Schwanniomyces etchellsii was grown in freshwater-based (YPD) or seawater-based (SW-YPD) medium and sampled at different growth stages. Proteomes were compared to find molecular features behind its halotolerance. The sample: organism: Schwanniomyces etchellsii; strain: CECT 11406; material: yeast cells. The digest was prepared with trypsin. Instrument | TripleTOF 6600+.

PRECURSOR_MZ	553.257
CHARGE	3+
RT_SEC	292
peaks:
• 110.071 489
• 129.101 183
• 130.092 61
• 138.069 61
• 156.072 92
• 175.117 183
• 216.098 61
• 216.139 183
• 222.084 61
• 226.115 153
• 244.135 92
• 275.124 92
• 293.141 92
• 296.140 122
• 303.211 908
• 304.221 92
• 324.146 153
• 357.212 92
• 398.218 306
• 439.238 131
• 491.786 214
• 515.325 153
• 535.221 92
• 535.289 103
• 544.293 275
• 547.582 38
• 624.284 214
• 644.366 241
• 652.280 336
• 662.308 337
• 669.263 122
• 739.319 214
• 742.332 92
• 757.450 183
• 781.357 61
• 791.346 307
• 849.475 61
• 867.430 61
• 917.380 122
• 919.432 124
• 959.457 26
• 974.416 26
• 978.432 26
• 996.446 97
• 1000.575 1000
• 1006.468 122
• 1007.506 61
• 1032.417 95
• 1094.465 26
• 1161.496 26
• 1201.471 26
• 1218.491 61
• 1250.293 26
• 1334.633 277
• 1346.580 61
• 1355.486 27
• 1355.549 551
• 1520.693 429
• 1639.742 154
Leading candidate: HWDGGVSKEDEDKR - 0.99
Chemical formula: C69H104N22O26 | Calculated monoisotopic mass: 1656.7492 Da | Intensity explained: 50% | Backbone bonds with an ion: 8 of 13 | Precursor neutral mass: 1656.749 Da | Residues the ladder does not order: D3-V6, D10-D12
Annotated peaks:
110.07: imm. H
175.12: y1+
303.21: y2+
324.15: b2+
547.58: prec-NH3+++
624.28: a6+
652.28: b6+
662.31: y5+
669.26: b12-H2O++
739.32: b7+
742.33: b13++
791.35: y6+
919.43: y7+
978.43: b9-H2O+
996.45: b9+
1006.47: y8+
1094.47: b10-NH3+
1334.63: y12+
1355.55: b12+
1520.69: y13+